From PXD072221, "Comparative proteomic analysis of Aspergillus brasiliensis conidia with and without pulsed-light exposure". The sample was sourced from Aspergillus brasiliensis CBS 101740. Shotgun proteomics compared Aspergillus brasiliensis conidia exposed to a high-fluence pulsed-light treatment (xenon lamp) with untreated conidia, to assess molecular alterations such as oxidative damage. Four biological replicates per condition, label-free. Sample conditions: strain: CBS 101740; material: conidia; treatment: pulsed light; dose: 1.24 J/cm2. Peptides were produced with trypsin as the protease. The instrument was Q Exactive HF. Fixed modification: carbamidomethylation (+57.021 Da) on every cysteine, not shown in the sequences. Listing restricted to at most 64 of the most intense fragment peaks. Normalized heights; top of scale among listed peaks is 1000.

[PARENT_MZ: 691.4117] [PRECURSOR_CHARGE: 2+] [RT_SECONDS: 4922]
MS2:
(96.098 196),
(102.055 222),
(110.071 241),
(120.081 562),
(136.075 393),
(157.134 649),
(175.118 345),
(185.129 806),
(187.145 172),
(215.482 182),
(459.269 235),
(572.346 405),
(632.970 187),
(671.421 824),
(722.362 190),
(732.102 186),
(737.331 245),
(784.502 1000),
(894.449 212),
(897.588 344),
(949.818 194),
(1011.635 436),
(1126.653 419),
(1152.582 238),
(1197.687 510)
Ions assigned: 175.118 = y1 +R; 459.269 = y4 +LNG; 572.346 = y5 +L; 671.421 = y6 +V; 784.502 = y7 +L; 897.588 = y8 +L; 1011.635 = y10 +GG; 1126.653 = y11 +D; 1197.687 = y12 +A; 185.129 = b2 +AL; 157.134 = a2
Peptide: ALADGGLLVLLNGR
Assignment confidence: very high, 99%
Modifications: none
Theoretical neutral mass: 1380.8089 Da
Share of listed intensity explained: 64%
From protein: Uncharacterized protein (ASPBRDRAFT_341015, A0A1L9U753)
Position in protein: 645-658
Order not shown by the fragments: A1-L2, L11-G13